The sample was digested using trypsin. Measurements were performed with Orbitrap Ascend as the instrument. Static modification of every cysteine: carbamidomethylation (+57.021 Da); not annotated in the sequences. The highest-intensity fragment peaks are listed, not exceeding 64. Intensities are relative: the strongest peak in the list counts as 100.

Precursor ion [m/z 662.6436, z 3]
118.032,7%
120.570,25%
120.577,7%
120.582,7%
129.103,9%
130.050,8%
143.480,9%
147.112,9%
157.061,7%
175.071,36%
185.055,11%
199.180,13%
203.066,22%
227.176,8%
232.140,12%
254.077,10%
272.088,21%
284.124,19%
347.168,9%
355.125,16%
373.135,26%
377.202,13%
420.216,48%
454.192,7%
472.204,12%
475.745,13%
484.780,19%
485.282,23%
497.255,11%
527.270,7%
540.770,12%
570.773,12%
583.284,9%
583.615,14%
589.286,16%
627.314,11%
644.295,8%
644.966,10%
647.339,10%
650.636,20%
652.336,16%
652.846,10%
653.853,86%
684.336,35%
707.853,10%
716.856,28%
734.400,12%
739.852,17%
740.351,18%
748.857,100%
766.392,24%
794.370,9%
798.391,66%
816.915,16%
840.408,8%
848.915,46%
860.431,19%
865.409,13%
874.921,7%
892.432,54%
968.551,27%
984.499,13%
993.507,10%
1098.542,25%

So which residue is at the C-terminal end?
It is lysine (K).

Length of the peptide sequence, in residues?
18 residues in total.

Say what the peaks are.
{"147.112": "y1", "377.202": "y3", "647.339": "y6", "794.370": "y7", "865.409": "y8", "993.507": "y9", "497.255": "y9++", "570.773": "y10++", "627.314": "y11++", "684.336": "y12++", "748.857": "y13++", "798.391": "y14++", "848.915": "y15++", "892.432": "y16++", "203.066": "b2", "129.103": "y1-H2O", "652.336": "y12-CH4SO++", "716.856": "y13-CH4SO++", "739.852": "y13-H2O++", "740.351": "y13-NH3++", "766.392": "y14-CH4SO++", "816.915": "y15-CH4SO++", "840.408": "y15-NH3++", "860.431": "y16-CH4SO++", "185.055": "b2-H2O", "272.088": "b3-H2O", "373.135": "b4-H2O", "472.204": "b5-H2O", "175.071": "a2"}

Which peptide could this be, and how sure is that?
#1 DSSTVENLM(+15.99)KAM(+15.99)NGVTEK: very strong, 99%

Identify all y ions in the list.
y1, y3, y6, y7, y8, y9, y10, y11, y12, y13, y14, y15 and y16.

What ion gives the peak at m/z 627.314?
m/z 627.314 is y11++: the last 11 residues (LMKAMNGVTEK), charge 2+.

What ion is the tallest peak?
mz=748.857; ion=y13++; description=the last 13 residues (ENLMKAMNGVTEK), charge 2+